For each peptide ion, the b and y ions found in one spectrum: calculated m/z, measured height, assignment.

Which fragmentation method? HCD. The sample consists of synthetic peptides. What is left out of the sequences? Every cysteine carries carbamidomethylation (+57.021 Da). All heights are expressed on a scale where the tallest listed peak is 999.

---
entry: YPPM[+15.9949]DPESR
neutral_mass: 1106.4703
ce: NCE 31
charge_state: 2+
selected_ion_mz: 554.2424
mz: [175.119, 261.123, 262.151, 424.184, 472.711, 488.246, 603.273, 620.238, 750.309, 846.334, 847.361, 944.414]
intensity: [30, 200, 110, 310, 999, 360, 50, 40, 50, 10, 839, 20]
label: ["y1", "b2", "y2", "y7(2+)", "y8(2+)", "y4", "y5", "b5", "y6", "b7", "y7", "y8"]

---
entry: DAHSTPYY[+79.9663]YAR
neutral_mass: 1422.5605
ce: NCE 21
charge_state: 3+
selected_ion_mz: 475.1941
mz: [175.119, 205.113, 246.156, 305.135, 324.130, 326.628, 386.667, 408.160, 409.219, 411.162, 456.686, 508.181, 512.210, 609.263, 652.249, 772.326, 815.312, 912.365, 1015.356]
intensity: [50, 80, 160, 270, 40, 70, 30, 30, 490, 30, 979, 140, 330, 130, 999, 190, 190, 30, 70]
label: ["y1", "y3(2+)", "y2", "b6(2+)", "b3", "y4(2+)", "b7(2+)", "y5(2+)", "y3", "b4", "y6(2+)", "b8(2+)", "b5", "b6", "y4", "b7", "y5", "y6", "b8"]

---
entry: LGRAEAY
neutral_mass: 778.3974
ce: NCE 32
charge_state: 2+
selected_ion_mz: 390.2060
mz: [182.081, 253.118, 264.150, 327.214, 398.251, 527.294, 598.331, 609.299, 666.321]
intensity: [739, 90, 20, 120, 60, 999, 500, 40, 440]
label: ["y1", "y2", "b5(2+)", "b3", "b4", "b5", "b6", "y5", "y6"]

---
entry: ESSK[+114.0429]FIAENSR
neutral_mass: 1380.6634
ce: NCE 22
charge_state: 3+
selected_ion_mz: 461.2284
mz: [175.119, 217.082, 253.122, 262.151, 288.640, 345.182, 376.194, 505.237, 539.786, 576.274, 583.302, 626.818, 689.358, 693.320, 806.404, 836.426]
intensity: [40, 20, 20, 20, 100, 40, 140, 370, 20, 999, 70, 40, 100, 80, 30, 20]
label: ["y1", "b2", "y4(2+)", "y2", "y5(2+)", "y6(2+)", "y3", "y4", "y8(2+)", "y5", "y9(2+)", "y10(2+)", "y6", "b5", "b6", "y7"]

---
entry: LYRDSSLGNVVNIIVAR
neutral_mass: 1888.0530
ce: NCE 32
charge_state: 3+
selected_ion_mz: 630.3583
mz: [175.119, 246.156, 277.155, 345.224, 418.219, 433.256, 446.730, 458.309, 503.751, 548.283, 553.285, 571.393, 602.820, 635.315, 659.841, 685.436, 716.383, 722.347, 784.504, 835.431, 883.572, 892.452, 997.615, 1006.495, 1054.637, 1105.564, 1204.632, 1318.675]
intensity: [110, 60, 10, 190, 10, 20, 20, 450, 170, 20, 250, 220, 10, 20, 20, 999, 40, 120, 639, 110, 50, 230, 20, 539, 30, 180, 30, 20]
label: ["y1", "y2", "b2", "y3", "b7(2+)", "b3", "b8(2+)", "y4", "b9(2+)", "b4", "b10(2+)", "y5", "b11(2+)", "b5", "b12(2+)", "y6", "b13(2+)", "b6", "y7", "b7", "y8", "b8", "y9", "b9", "y10", "b10", "b11", "b12"]

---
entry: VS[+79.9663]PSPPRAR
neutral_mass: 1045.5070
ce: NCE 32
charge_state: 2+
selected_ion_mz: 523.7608
mz: [175.119, 246.156, 267.074, 298.685, 342.201, 390.727, 499.310, 596.363, 683.395, 780.448]
intensity: [80, 20, 10, 240, 20, 999, 30, 150, 80, 30]
label: ["y1", "y2", "b2", "y5(2+)", "y6(2+)", "y7(2+)", "y4", "y5", "y6", "y7"]

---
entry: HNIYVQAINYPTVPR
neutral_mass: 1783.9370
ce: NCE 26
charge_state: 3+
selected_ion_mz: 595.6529
mz: [175.119, 264.632, 272.172, 285.174, 314.166, 365.193, 366.706, 371.240, 378.195, 413.714, 470.256, 472.288, 528.257, 569.341, 608.809, 627.325, 657.336, 732.404, 755.383, 826.421, 846.447, 939.505, 959.531, 1030.568, 1053.548, 1216.611]
intensity: [26, 26, 105, 263, 105, 53, 79, 53, 237, 315, 53, 105, 158, 999, 184, 210, 79, 237, 210, 473, 526, 105, 79, 53, 131, 53]
label: ["y1", "b4(2+)", "y2", "y5(2+)", "b5(2+)", "b3", "y6(2+)", "y3", "b6(2+)", "b7(2+)", "b8(2+)", "y4", "b4", "y5", "b10(2+)", "b5", "b11(2+)", "y6", "b6", "b7", "y7", "b8", "y8", "y9", "b9", "b10"]

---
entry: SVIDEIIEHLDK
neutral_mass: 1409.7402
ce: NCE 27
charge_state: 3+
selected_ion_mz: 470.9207
mz: [147.113, 187.108, 262.140, 375.224, 377.708, 434.250, 498.772, 512.283, 556.285, 612.827, 641.325, 662.361, 754.409, 867.493, 996.536, 1111.563]
intensity: [60, 400, 70, 60, 30, 80, 160, 120, 490, 999, 220, 20, 450, 210, 180, 220]
label: ["y1", "b2", "y2", "y3", "y6(2+)", "y7(2+)", "y8(2+)", "y4", "y9(2+)", "y10(2+)", "y5", "y11(2+)", "y6", "y7", "y8", "y9"]

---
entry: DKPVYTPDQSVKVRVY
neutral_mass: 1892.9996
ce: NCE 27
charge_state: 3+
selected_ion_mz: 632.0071
mz: [182.081, 244.129, 425.761, 437.251, 440.250, 489.790, 536.319, 595.830, 603.314, 646.354, 664.414, 704.361, 727.886, 763.482, 777.420, 825.946, 850.515, 916.441, 978.573, 1190.653, 1291.700, 1454.764]
intensity: [40, 210, 10, 30, 20, 80, 50, 270, 10, 190, 60, 10, 420, 20, 130, 999, 30, 20, 20, 130, 30, 30]
label: ["y1", "b2", "y7(2+)", "y3", "b4", "y8(2+)", "y4", "y10(2+)", "b5", "y11(2+)", "y5", "b6", "y12(2+)", "y6", "y13(2+)", "y14(2+)", "y7", "b8", "y8", "y10", "y11", "y12"]

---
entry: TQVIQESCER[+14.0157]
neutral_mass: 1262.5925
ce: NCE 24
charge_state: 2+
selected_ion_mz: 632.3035
mz: [189.135, 230.114, 318.177, 329.182, 411.674, 442.266, 468.216, 478.208, 517.750, 565.240, 570.325, 581.780, 694.282, 699.367, 786.399, 822.341, 935.425, 1034.494]
intensity: [30, 999, 20, 749, 30, 220, 30, 50, 60, 230, 70, 40, 340, 50, 10, 789, 839, 779]
label: ["y1", "b2", "y2", "b3", "y6(2+)", "b4", "y7(2+)", "y3", "y8(2+)", "y4", "b5", "y9(2+)", "y5", "b6", "b7", "y6", "y7", "y8"]

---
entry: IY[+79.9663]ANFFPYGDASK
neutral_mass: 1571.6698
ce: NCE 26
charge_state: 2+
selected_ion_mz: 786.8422
mz: [147.113, 234.145, 305.182, 357.121, 420.209, 428.158, 477.230, 542.201, 640.294, 689.269, 737.346, 836.338, 884.415, 1031.483, 1145.526, 1216.563, 1459.593]
intensity: [20, 40, 50, 539, 20, 220, 100, 180, 50, 280, 999, 130, 480, 160, 140, 290, 60]
label: ["y1", "y2", "y3", "b2", "y4", "b3", "y5", "b4", "y6", "b5", "y7", "b6", "y8", "y9", "y10", "y11", "y12"]

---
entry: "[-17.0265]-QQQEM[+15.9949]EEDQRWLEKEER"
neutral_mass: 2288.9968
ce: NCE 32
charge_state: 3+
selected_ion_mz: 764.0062
mz: [175.119, 240.098, 281.153, 304.162, 368.156, 402.217, 433.204, 495.256, 497.199, 561.299, 573.307, 637.336, 644.234, 690.342, 694.849, 759.371, 773.277, 803.426, 823.892, 897.410, 961.931, 989.505, 1025.960, 1301.506]
intensity: [260, 739, 30, 450, 509, 20, 90, 20, 210, 180, 120, 999, 40, 210, 300, 360, 10, 100, 480, 270, 200, 80, 50, 10]
label: ["y1", "b2", "y4(2+)", "y2", "b3", "y6(2+)", "y3", "y7(2+)", "b4", "y4", "y8(2+)", "y9(2+)", "b5", "y5", "y10(2+)", "y11(2+)", "b6", "y6", "y12(2+)", "y13(2+)", "y14(2+)", "y7", "y15(2+)", "b10"]

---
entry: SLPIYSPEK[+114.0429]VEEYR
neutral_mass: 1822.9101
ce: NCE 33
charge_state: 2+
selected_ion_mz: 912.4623
mz: [175.119, 201.123, 298.176, 338.182, 411.260, 467.225, 574.324, 582.288, 596.267, 625.804, 695.336, 707.336, 812.404, 868.946, 937.474, 1066.516, 1163.569, 1250.601, 1413.664, 1526.749, 1623.801]
intensity: [60, 80, 210, 160, 50, 70, 10, 340, 100, 80, 100, 60, 190, 20, 140, 70, 999, 789, 659, 100, 120]
label: ["y1", "b2", "b3", "y2", "b4", "y3", "b5", "y8(2+)", "y4", "y9(2+)", "y5", "y10(2+)", "y12(2+)", "y13(2+)", "y6", "y7", "y8", "y9", "y10", "y11", "y12"]

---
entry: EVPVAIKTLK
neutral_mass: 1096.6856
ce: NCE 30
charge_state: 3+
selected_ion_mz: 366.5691
mz: [147.113, 229.118, 260.197, 337.234, 361.245, 386.768, 435.295, 489.340, 602.424, 673.461, 772.529]
intensity: [350, 17, 100, 117, 250, 133, 483, 216, 183, 999, 366]
label: ["y1", "b2", "y2", "y6(2+)", "y3", "y7(2+)", "y8(2+)", "y4", "y5", "y6", "y7"]